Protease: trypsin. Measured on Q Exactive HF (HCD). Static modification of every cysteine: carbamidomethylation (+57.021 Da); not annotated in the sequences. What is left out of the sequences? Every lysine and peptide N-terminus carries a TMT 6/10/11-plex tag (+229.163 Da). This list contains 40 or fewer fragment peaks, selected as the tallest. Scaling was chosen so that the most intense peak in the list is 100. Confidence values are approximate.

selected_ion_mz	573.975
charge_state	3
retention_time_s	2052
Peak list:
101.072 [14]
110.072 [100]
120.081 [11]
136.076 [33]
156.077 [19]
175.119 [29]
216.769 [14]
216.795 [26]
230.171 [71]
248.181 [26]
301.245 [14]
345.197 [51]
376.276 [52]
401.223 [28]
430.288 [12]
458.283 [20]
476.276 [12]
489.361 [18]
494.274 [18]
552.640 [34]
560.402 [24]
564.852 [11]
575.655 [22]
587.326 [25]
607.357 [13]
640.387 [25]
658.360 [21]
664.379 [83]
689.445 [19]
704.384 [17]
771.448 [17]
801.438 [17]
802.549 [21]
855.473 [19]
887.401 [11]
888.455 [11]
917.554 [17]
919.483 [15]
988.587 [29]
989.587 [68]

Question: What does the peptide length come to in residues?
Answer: 13 residues.

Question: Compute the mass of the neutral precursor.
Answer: It comes to 1718.903 Da, via (m/z − 1.00728) × 3.

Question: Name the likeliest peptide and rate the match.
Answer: VM(+15.99)LDQSHGLATFR (prob. 99%)

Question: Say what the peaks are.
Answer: imm Q 101.07 | imm H 110.07 | imm F 120.08 | y_1 175.12 | tag ion 230.17 | a_1 301.25 | y_7++ 401.22 | b_2 476.28 | y_4 494.27 | precursor-CH4SO+++ 552.64 | y_5 607.36 | b_4-CH4SO 640.39 | y_6 664.38 | b_4 704.38 | y_7 801.44 | b_6 919.48

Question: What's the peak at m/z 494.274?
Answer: The peak at m/z 494.274 is y_4: the last 4 residues (ATFR), charge 1+.

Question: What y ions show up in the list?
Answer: y1, y4, y5, y6 and y7.